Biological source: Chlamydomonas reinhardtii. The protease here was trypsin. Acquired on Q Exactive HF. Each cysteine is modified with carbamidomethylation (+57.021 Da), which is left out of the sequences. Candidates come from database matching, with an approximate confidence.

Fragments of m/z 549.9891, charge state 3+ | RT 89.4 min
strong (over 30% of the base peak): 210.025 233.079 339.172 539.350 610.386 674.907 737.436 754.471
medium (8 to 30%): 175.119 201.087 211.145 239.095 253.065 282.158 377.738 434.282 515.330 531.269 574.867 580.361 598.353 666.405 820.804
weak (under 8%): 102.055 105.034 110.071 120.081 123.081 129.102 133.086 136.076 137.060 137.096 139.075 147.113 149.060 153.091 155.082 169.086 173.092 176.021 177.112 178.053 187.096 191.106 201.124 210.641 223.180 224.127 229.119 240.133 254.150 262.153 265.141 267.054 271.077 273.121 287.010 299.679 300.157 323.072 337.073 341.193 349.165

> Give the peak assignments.
175.119 y1 +R | 754.471 y7 | 377.738 y7(2+) | 434.282 y8(2+) +L | 539.350 y10(2+) +PL | 574.867 y11(2+) +A | 610.386 y12(2+) +A | 674.907 y13(2+) +E | 201.087 b2 +EA | 300.157 b3 +V | 102.055 a1 | 173.092 a2 | 201.124 int(VE-CO) | 211.145 int(PL) | 229.119 int(VE) | 240.133 int(AAP) | 580.361 int(PAAALR)

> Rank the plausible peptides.
EAVEAAPLLPAAALRR (almost certain, 99%)

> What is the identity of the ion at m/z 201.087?
Ion b2 is the peak at m/z 201.087: the first 2 residues (EA), charge 1+.